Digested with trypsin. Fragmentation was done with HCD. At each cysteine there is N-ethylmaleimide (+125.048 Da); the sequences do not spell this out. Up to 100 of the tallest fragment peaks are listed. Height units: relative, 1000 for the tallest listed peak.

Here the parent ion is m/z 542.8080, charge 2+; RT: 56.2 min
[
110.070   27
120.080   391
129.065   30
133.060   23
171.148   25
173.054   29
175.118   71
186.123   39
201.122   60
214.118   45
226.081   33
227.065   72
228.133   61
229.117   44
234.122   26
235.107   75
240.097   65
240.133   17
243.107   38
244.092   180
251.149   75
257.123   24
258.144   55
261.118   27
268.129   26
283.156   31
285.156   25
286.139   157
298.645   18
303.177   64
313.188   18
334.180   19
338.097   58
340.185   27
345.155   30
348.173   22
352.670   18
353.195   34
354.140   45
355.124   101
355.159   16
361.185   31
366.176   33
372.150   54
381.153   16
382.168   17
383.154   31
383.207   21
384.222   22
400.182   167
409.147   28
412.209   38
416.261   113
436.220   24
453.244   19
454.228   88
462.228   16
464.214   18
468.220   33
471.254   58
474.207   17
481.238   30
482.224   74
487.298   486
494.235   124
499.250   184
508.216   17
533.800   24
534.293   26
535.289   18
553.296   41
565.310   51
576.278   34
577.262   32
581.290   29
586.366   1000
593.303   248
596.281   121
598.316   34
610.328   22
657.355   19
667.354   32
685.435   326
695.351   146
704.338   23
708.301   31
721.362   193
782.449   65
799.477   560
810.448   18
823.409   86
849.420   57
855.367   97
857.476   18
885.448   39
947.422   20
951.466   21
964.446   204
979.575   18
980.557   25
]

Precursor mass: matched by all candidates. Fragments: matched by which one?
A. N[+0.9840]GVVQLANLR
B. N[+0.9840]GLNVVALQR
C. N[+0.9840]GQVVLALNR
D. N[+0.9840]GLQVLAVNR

Answer B: N[+0.9840]GLNVVALQR. The b and y ion matches total 4 for A, 12 for B, 6 for C and 4 for D.

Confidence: 98%
Assigned peaks:
* 586.37 = y5
* 799.48 = y7
* 487.30 = y4
* 685.44 = y6
* 499.25 = b5
* 400.18 = b4
* 286.14 = b3
* 416.26 = y3
* 482.22 = b5-NH3
* 175.12 = y1
* 303.18 = y2
* 228.13 = internal LN
* 471.25 = a5
* 258.14 = a3
* 214.12 = internal NV
* 186.12 = internal NV-CO
* 598.32 = b6
* 383.15 = b4-NH3
* 481.24 = b5-H2O
* 173.05 = b2
* 581.29 = b6-NH3
* 268.13 = b3-H2O
* 534.29 = prec-NH3(2+)
* 285.16 = internal GLN
* 533.80 = prec-H2O(2+)
* 384.22 = internal GLNV
* 313.19 = internal NVV
* 382.17 = b4-H2O